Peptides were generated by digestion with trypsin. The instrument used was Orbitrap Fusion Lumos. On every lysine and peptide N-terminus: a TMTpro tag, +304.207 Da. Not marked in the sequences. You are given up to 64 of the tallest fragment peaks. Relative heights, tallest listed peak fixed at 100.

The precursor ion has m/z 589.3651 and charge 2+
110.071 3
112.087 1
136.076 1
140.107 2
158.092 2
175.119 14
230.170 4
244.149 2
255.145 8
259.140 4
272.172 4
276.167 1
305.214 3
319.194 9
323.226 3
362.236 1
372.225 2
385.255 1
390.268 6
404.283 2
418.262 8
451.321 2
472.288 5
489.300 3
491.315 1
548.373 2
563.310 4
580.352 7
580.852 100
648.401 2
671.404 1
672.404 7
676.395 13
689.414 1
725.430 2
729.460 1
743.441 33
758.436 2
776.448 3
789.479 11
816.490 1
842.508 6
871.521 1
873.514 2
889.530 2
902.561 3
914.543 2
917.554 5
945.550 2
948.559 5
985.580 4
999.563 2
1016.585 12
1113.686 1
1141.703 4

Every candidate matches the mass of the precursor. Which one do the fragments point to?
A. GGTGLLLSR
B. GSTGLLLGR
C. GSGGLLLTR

The answer is C, GSGGLLLTR. Series b and y, matched ions: 3 for A, 4 for B and 9 for C.

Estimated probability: 0.99
Peaks accounted for:
m/z 112.087: imm(R-NH3)
m/z 158.092: y1-NH3
m/z 175.119: y1
m/z 259.140: y2-NH3
m/z 276.167: y2
m/z 305.214: cleaved tag
m/z 362.236: b1
m/z 372.225: y3-NH3
m/z 563.310: b4
m/z 580.852: prec-NH3^2+
m/z 648.401: a5
m/z 676.395: b5
m/z 729.460: y7
m/z 789.479: b6
m/z 816.490: y8
m/z 902.561: b7